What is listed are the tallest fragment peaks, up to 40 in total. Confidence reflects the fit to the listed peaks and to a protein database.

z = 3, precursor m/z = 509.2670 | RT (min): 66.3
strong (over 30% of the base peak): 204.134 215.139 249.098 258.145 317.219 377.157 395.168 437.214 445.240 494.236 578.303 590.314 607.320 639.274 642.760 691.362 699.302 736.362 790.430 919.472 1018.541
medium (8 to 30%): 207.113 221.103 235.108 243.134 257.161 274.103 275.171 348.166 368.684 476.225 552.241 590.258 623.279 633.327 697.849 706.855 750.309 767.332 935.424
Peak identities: 204.134 -> y2, 215.139 -> a2, 243.134 -> b2, 258.145 -> y5-H2O++, 274.103 -> int GSE, 317.219 -> y3, 368.684 -> b6++, 377.157 -> int EQH-H2O, 395.168 -> int EQH, 494.236 -> int EQHV, 578.303 -> y11++, 590.314 -> y6, 607.320 -> b5, 633.327 -> y12-H2O++, 691.362 -> y7, 697.849 -> y13-H2O++, 706.855 -> y13++, 736.362 -> b6, 790.430 -> y8, 919.472 -> y9, 1018.541 -> y10
First choice: IEQHVEVTGSELGK
Certainty: confident
Alternatives: -
PTMs: none; Elemental formula: C65H108N18O24; Backbone bonds with an ion: 10 of 13; Source protein: Glutamate synthase [NADPH] large chain (gltB, Q8KFC6); Species: Chlorobaculum tepidum; Order taken from the database: G9-E11, G13-K14

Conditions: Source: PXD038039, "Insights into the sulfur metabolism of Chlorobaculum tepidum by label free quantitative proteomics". Organism(s): Chlorobaculum tepidum TLS. Sample details: material: whole cell lysate; time: 40 hours post incubation. The proteins had been digested by trypsin. Peptides were fragmented with HCD.